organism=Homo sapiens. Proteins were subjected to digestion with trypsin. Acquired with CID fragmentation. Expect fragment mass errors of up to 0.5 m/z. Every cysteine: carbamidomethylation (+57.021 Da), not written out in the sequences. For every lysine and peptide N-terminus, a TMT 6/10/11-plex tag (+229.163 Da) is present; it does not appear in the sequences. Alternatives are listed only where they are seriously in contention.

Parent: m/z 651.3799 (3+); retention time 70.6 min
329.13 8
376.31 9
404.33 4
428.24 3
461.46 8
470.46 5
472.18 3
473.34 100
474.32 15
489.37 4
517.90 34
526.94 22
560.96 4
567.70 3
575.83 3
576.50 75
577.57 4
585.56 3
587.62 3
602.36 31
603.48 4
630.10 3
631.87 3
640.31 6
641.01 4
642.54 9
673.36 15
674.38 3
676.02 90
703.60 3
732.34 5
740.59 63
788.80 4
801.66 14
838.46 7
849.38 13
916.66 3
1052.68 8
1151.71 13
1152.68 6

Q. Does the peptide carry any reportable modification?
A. None.

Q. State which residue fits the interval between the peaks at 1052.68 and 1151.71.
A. The match is valine (V): gap 99.03, residue mass 99.07.

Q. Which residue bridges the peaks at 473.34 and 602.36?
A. The distance between the peaks is 129.02, which fits the residue mass of glutamate (E), 129.04.

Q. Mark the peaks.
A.
376.31  y_1 +K
473.34  y_2 +P
602.36  y_3 +E
673.36  y_4 +A
801.66  y_5 +Q
838.46  b_5
470.46  b_6^2 +T
1052.68  b_7 +L
526.94  b_7^2
1151.71  b_8 +V
576.50  b_8^2
640.31  b_9^2 +Q
676.02  b_10^2 +A
740.59  b_11^2 +E
461.46  b_6-H2O^2
517.90  b_7-H2O^2
474.32  y_2 M+1
603.48  y_3 M+1
674.38  y_4 M+1
1152.68  b_8 M+1

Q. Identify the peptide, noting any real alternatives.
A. DPPWITLVQAEPK (high)

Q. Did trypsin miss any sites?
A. Zero missed sites.